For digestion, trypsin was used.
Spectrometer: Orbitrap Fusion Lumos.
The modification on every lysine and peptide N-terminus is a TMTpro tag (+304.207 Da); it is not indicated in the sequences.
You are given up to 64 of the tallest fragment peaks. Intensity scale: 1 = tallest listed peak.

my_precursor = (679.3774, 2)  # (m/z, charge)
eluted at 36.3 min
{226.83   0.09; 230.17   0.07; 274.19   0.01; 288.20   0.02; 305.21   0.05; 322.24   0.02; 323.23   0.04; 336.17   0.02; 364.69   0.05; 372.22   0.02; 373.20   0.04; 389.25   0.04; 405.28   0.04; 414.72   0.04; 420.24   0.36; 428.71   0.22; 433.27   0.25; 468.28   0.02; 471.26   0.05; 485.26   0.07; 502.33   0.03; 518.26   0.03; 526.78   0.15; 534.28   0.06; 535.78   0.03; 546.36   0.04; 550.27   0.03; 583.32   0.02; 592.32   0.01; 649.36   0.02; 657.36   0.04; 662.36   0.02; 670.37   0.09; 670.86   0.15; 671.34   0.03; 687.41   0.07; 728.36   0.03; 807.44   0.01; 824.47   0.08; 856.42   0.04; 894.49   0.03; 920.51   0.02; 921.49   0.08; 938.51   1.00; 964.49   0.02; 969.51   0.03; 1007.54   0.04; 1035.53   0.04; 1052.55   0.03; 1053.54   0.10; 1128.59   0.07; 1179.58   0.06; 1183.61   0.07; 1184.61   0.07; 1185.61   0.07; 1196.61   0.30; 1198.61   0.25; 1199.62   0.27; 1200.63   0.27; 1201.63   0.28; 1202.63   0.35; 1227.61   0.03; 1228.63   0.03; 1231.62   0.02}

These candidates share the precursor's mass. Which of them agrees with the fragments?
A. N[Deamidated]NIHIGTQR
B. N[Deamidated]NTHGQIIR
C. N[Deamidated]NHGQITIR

(C)
Matches among the b and y ions: 5 for A, 7 for B and 17 for C.

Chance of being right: 99%
Peak assignments: 288.20 [y2]; 305.21 [cleaved tag]; 364.69 [b4^2+]; 372.22 [y3-NH3]; 389.25 [y3]; 420.24 [b1]; 428.71 [b5^2+]; 485.26 [b6^2+]; 502.33 [y4]; 526.78 [b7-H2O^2+]; 534.28 [b2]; 535.78 [b7^2+]; 583.32 [b8-H2O^2+]; 592.32 [b8^2+]; 670.37 [precursor-H2O^2+]; 670.86 [precursor-NH3^2+]; 671.34 [b3]; 687.41 [y6]; 728.36 [b4]; 807.44 [y7-NH3]; 824.47 [y7]; 856.42 [b5]; 920.51 [y8-H2O]; 921.49 [y8-NH3]; 938.51 [y8]; 969.51 [b6]; 1052.55 [b7-H2O]